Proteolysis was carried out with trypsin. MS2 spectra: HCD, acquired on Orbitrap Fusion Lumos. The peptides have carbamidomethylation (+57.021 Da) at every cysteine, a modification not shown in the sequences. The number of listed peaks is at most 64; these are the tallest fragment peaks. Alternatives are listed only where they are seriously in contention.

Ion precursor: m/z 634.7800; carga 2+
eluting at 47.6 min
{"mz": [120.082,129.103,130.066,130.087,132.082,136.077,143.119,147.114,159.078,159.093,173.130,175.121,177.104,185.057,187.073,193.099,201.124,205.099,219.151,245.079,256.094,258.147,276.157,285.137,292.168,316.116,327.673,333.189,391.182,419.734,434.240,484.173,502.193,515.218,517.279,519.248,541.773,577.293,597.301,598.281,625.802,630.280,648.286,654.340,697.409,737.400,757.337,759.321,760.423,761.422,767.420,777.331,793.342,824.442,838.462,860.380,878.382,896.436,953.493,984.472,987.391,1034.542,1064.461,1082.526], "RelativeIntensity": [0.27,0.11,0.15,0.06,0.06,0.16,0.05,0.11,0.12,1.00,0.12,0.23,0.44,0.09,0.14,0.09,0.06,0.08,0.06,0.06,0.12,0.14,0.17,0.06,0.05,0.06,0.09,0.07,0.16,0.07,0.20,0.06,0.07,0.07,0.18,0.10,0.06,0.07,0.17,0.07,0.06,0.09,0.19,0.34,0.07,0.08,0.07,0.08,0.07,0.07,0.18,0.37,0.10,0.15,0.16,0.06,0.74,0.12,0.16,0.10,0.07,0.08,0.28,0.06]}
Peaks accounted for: 147.114 (y1) | 276.157 (y2) | 519.248 (y4) | 648.286 (y5) | 777.331 (y6) | 1064.461 (y8) | 205.099 (b2) | 391.182 (b3) | 878.382 (b7) | 129.103 (y1-H2O) | 130.087 (y1-NH3) | 258.147 (y2-H2O) | 630.280 (y5-H2O) | 759.321 (y6-H2O) | 860.380 (y7-H2O) | 177.104 (a2) | 245.079 (internal DQ[+0.9840]) | 120.082 (imm(F)) | 159.093 (imm(W))
Top candidate: GFWTEEQDQ[+0.9840]K 0.98
PTMs: deamidation on Q9
Molecular formula: C56H77N13O21
Calculated monoisotopic mass: 1267.5357 Da
Error: +7.7 ppm
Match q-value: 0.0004
Precursor neutral mass: 1267.545 Da
Order not shown by the fragments: G1-F2